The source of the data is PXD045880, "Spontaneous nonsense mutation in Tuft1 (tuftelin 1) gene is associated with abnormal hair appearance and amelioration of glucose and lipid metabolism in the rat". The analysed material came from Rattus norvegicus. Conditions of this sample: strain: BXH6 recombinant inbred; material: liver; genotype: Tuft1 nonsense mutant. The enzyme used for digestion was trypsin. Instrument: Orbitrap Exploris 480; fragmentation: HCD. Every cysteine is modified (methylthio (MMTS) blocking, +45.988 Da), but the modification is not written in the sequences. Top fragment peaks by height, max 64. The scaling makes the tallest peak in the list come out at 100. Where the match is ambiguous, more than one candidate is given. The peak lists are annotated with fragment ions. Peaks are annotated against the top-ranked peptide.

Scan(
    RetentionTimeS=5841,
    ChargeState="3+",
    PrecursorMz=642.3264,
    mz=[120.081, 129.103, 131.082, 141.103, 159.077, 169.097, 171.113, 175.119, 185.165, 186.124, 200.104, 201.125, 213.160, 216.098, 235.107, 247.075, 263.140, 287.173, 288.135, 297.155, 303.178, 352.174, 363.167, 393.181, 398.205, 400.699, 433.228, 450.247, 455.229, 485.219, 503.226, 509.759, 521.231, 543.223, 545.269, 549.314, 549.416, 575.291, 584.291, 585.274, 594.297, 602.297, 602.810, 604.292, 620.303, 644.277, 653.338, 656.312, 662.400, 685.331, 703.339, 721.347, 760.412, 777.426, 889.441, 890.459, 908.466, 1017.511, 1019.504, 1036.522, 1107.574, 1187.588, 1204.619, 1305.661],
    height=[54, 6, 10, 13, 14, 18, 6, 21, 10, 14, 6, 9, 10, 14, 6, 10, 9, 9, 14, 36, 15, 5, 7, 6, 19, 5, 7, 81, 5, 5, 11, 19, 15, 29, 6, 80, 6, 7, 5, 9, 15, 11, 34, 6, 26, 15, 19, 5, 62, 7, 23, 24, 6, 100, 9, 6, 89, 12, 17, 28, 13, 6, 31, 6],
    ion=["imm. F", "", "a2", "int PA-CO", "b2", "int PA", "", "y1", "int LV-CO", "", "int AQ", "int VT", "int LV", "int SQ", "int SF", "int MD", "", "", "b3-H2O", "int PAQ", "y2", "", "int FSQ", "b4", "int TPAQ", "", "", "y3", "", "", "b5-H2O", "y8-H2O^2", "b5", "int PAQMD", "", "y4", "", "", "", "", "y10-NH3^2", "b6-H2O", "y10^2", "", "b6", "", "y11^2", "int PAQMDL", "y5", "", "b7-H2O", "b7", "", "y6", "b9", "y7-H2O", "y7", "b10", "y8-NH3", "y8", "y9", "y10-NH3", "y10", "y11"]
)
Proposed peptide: ASFSQVTPAQMDLVFQR (prob. 99%)
Chemical formula: C85H133N23O26S; Calculated monoisotopic mass: 1923.9513 Da; Precursor error: +3.2 ppm; Explained intensity: 89%; Source protein: Kynurenine/alpha-aminoadipate aminotransferase, mitochondrial (Aadat, Q64602); Residues: 400-416; Species: Rattus norvegicus; Precursor neutral mass: 1923.957 Da